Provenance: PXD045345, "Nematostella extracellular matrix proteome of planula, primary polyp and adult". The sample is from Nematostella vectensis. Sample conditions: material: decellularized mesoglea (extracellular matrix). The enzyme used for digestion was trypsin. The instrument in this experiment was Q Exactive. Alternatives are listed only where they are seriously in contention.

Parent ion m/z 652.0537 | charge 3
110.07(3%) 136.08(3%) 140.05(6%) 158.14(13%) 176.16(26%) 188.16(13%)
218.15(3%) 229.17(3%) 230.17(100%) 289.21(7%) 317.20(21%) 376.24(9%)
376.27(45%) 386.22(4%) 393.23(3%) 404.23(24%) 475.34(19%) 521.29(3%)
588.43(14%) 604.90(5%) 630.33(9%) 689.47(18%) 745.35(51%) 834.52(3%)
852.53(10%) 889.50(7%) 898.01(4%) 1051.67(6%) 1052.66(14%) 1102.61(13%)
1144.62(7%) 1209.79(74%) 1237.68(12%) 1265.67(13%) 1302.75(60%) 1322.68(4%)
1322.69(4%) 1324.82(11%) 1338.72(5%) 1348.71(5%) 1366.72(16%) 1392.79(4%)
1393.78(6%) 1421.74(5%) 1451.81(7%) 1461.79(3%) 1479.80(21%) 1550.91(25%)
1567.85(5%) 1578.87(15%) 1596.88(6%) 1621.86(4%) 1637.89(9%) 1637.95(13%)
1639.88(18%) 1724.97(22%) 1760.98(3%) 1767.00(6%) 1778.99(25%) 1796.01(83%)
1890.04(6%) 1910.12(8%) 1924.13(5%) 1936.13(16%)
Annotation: 230.17: cleaved tag, 1209.79: y6, 745.35: b5, 376.27: y1, 1550.91: y9, 404.23: b2, 317.20: b1, 1479.80: b9, 475.34: y2, 689.47: y4, 1366.72: b8, 1578.87: b10, 588.43: y3, 1102.61: b6, 1637.95: y10, 1265.67: b7, 1237.68: a7, 1324.82: y7, 852.53: y5, 376.24: a2, 630.33: b4, 1451.81: a9, 289.21: a1, 1348.71: b8-H2O, 1338.72: a8, 386.22: b2-H2O, 136.08: Y immonium, 1461.79: b9-H2O, 834.52: y5-H2O
Proposed peptides:
* (tmt)-SSPEDK(tmt)YTLVK(tmt) | confident
Modifications: a TMT 6/10/11-plex tag on the N-terminus, a TMT 6/10/11-plex tag on K6 and a TMT 6/10/11-plex tag on K11
Protein: Cation-transporting P-type ATPase N-terminal domain-containing protein (NEMVEDRAFT_v1g166011, A7S3I0)
Protein positions: 742-752